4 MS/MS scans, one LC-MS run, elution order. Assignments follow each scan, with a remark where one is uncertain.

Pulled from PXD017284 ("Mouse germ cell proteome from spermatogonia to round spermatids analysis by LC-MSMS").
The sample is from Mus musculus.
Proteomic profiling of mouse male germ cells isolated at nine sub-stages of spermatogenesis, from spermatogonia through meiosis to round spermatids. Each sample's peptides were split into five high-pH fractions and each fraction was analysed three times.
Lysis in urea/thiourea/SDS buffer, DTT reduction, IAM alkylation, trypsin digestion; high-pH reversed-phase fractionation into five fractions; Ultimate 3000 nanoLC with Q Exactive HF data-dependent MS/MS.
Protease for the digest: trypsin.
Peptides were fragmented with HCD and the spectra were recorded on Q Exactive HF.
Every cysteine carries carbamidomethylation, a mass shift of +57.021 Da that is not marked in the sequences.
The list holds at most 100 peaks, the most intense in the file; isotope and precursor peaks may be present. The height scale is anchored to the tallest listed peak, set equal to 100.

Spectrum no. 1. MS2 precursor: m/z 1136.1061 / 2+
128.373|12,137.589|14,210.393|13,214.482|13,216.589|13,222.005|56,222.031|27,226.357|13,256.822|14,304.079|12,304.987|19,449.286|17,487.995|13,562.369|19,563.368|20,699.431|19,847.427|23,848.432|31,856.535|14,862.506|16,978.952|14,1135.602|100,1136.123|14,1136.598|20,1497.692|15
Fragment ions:
- 449.286: b4
- 562.369: b5
- 563.368: b5 iso1
- 699.431: b6
- 847.427: y8
- 848.432: y8 iso1
Best hit: IVVHLHPAPSNKEPGPFQSSK via the M+2 peak, uncertain, 60%

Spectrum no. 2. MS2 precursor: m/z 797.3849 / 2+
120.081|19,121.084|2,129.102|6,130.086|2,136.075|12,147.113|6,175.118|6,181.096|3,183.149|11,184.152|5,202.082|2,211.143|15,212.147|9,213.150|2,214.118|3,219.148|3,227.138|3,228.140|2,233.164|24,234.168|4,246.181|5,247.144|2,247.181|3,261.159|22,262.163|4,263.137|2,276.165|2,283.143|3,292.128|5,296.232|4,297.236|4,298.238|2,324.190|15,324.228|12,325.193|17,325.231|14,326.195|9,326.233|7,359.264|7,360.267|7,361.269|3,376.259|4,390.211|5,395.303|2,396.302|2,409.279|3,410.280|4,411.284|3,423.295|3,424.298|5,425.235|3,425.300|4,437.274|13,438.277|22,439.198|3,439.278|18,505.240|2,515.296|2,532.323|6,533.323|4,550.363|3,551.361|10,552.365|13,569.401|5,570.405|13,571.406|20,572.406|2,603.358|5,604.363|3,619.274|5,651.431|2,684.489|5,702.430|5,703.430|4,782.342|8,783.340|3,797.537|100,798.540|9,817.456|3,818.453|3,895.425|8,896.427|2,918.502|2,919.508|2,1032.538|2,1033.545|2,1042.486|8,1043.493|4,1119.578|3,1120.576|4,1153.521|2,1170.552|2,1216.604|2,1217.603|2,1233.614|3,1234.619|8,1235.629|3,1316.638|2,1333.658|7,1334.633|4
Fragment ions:
- 120.081: Imm-F
- 121.084: Imm-F iso1
- 136.075: Imm-Y
- 175.118: y1
- 233.164: a2
- 234.168: a2 iso1
- 261.159: b2
- 262.163: b2 iso1
- 276.165: y2
- 390.211: y3
- 439.198: internal FYQ
- 619.274: y5
- 782.342: y6
- 783.340: y6 iso1
- 895.425: y7
- 896.427: y7 iso1
- 1042.486: y8
- 1043.493: y8 iso1
- 1153.521: y9-17
- 1170.552: y9
Best hit: IFYQFLYN(+0.98)NNTR, uncertain, 50%; or IFYQFLYNN(+0.98)NTR, uncertain, 50%

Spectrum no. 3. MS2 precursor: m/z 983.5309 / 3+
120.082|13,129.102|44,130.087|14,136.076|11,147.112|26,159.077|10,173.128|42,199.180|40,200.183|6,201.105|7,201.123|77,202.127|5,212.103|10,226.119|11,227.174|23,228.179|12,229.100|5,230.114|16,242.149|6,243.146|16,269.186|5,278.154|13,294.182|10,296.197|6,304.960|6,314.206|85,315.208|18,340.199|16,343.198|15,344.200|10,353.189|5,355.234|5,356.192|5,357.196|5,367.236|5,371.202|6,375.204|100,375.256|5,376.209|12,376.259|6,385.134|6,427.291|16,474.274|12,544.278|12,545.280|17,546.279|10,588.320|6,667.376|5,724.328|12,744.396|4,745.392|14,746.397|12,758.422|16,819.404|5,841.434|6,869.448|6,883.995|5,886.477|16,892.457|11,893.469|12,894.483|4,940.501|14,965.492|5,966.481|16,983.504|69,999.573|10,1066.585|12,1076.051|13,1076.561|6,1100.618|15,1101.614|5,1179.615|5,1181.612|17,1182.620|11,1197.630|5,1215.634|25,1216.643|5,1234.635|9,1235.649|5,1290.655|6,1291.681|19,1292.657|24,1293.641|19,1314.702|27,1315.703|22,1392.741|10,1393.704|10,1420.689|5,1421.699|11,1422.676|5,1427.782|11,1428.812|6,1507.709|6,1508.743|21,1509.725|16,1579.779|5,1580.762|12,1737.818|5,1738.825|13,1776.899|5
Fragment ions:
- 129.102: y1-18
- 130.087: y1-17
- 147.112: y1
- 173.128: a2
- 199.180: internal LL-28
- 200.183: internal LL-28 iso1
- 201.105: internal PM-28
- 201.123: b2
- 202.127: b2 iso1
- 212.103: internal PN
- 227.174: internal LL
- 229.100: internal PM
- 242.149: internal IQ
- 243.146: internal NK
- 278.154: y2
- 296.197: b3-18
- 314.206: b3
- 315.208: b3 iso1
- 340.199: internal NKP
- 343.198: internal TIQ
- 355.234: internal LIQ
- 356.192: internal IQN
- 357.196: y3-18
- 371.202: y7-17^2
- 375.204: y3
- 376.209: y3 iso1
- 385.134: internal PGDD
- 427.291: b4
- 474.274: y4
- 588.320: y5
- 667.376: internal PNKIVD
- 758.422: y7
- 869.448: y8-17
- 883.995: y16^2
- 886.477: y8
- 999.573: y9
- 1066.585: b10
- 1076.051: y20^2
- 1076.561: y20^2 iso1
- 1100.618: y10
- 1101.614: y10 iso1
- 1181.612: b11
- 1182.620: b11 iso1
- 1215.634: y11
- 1216.643: y11 iso1
- 1314.702: y12
- 1315.703: y12 iso1
- 1392.741: b26-17^2
- 1427.782: y13
Best hit: SLLIQNKPGDDPNKIVDTIQGLNVPMK via the M+1 peak, secure, 99%
Chemical formula: C129H219N35O41S
Matched intensity: 61%
Stretches of unproven order: S1-L2, Q5-K7, P8-D10, P12-K14, G21-L22

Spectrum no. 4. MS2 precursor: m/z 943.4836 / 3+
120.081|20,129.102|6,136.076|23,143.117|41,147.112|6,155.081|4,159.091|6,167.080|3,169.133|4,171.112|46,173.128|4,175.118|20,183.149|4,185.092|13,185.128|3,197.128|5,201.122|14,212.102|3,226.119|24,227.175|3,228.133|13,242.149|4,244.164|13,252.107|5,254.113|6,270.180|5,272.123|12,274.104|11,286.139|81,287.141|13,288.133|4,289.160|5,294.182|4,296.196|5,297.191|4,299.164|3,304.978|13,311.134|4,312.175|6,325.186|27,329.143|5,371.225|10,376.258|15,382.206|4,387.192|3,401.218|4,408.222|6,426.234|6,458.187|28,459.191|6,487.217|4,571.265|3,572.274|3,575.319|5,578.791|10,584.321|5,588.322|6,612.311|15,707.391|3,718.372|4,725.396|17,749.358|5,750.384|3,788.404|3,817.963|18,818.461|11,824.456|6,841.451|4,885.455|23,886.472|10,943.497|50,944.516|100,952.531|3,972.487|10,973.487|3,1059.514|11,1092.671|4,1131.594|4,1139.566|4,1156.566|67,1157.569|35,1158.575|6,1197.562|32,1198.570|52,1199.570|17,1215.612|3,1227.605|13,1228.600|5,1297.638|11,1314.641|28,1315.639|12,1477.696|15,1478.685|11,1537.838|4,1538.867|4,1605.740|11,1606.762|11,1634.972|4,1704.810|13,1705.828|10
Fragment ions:
- 136.076: Imm-Y
- 143.117: a2
- 159.091: Imm-W
- 167.080: internal PS-18
- 171.112: b2
- 173.128: internal VT-28
- 175.118: y1
- 185.092: internal PS
- 201.122: internal VT
- 226.119: internal PQ
- 228.133: internal QV
- 254.113: internal PSS-18
- 272.123: internal PSS
- 286.139: b3
- 287.141: b3 iso1
- 288.133: internal TW
- 312.175: y2
- 325.186: internal PQV
- 401.218: internal TWI
- 426.234: internal PQVT
- 578.791: y10^2
- 588.322: y4
- 612.311: internal PQVTW
- 725.396: internal PQVTWI
- 788.404: y6
- 824.456: b8
- 885.455: y7
- 972.487: y8
- 973.487: y8 iso1
- 1059.514: y9
- 1156.566: y10
- 1157.569: y10 iso1
- 1158.575: y10 iso2
- 1227.605: y11
- 1228.600: y11 iso1
- 1314.641: y12
- 1315.639: y12 iso1
- 1477.696: y13
- 1605.740: y14
- 1704.810: y15
- 1705.828: y15 iso1
Best hit: GLDLPQVTWIVQYSAPSSPAEYIHR via the M+1 peak, secure, 99%
Chemical formula: C130H195N33O38
Matched intensity: 53%
Stretches of unproven order: G1-L2, L4-T8, W9-I10, A20-E21, Y22-I23